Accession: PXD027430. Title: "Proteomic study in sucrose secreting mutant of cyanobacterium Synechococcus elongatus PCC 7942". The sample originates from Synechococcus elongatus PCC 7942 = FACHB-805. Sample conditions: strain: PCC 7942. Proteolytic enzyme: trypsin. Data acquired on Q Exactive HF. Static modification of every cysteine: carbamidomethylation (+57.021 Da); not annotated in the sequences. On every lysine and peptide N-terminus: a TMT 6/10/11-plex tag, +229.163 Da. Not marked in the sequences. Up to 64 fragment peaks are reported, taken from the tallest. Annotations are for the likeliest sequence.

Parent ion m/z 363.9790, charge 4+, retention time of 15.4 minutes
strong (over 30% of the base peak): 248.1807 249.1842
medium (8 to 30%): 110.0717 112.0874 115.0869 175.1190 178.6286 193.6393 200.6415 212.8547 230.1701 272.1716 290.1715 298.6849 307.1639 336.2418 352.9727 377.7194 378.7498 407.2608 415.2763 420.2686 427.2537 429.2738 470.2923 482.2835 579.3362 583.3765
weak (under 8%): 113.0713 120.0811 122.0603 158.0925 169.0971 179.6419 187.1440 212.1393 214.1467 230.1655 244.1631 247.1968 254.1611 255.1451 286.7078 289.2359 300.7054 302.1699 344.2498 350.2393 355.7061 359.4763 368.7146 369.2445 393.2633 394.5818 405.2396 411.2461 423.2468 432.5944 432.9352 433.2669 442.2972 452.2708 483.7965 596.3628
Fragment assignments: 175.1190 y1+ +R, 272.1716 y2+ +P, 596.3628 y5+ +PAR, 298.6849 y5++, 377.7194 y7++ +GT, 427.2537 y8++ +V, 483.7965 y9++ +I, 193.6393 b1++ +R, 244.1631 b2++ +T, 300.7054 b3++ +I, 350.2393 b4++ +V, 378.7498 b5++ +G, 429.2738 b6++ +T, 394.5818 b9+++ +PAR, 158.0925 y1-NH3+, 254.1611 y2-H2O+, 255.1451 y2-NH3+, 411.2461 y3-NH3+, 482.2835 y4-NH3+, 579.3362 y5-NH3+, 290.1715 y5-NH3++, 368.7146 y7-H2O++, 470.2923 b2-NH3+, 583.3765 b3-NH3+, 420.2686 b6-H2O++, 359.4763 precursor-H2O++++, 169.0971 int PA, 112.0874 immonium R-NH3, 230.1701 whole tag
Likeliest peptide: RTIVGTPARPR
Confidence: firm, 99%
Modifications: only the fixed ones
Chemical formula: C60[13C]4H114N21[15N]O16
Calculated mass: 1451.8888 Da
Mass error: -1.3 ppm
Intensity explained: 44%
Observed mass: 1451.887 Da